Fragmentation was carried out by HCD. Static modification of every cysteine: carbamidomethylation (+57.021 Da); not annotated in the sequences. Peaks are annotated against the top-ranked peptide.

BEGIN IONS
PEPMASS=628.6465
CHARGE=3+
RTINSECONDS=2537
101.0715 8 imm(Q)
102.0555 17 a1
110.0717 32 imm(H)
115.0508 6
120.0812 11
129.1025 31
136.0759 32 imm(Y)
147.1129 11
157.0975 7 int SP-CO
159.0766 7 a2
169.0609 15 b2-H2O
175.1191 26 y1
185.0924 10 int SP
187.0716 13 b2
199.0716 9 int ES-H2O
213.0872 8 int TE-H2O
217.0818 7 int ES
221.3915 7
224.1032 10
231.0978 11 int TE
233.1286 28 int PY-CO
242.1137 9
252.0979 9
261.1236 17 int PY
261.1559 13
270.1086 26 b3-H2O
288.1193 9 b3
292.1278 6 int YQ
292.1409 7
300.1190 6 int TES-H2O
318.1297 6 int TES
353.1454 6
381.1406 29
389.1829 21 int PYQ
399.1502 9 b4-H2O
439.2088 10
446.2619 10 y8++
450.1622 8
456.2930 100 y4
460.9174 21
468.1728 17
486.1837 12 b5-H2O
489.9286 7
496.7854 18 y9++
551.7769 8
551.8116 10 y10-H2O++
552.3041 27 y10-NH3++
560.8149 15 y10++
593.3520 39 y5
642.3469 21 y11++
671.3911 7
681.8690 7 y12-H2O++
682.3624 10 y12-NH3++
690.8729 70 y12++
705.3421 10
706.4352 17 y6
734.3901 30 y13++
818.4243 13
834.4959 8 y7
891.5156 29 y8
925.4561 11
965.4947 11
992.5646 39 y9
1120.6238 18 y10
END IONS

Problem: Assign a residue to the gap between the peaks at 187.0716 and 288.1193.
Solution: gap=101.0477; residue=threonine (T); residue mass=101.0477

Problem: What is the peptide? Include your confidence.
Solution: EGTESPYQTGQLHPAIR
Conf.: 99%
Other candidates: none in contention

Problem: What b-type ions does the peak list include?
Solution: b2 and b3.

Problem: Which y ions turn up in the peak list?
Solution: y1, y4, y5, y6, y7, y8, y9, y10, y11, y12 and y13.

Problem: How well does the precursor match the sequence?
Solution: By calculation the m/z is 628.6464, which means an error of +0.2 ppm.

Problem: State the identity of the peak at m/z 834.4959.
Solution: The ion at m/z 834.4959 is y7, corresponding to the last 7 residues (QLHPAIR), charge 1+.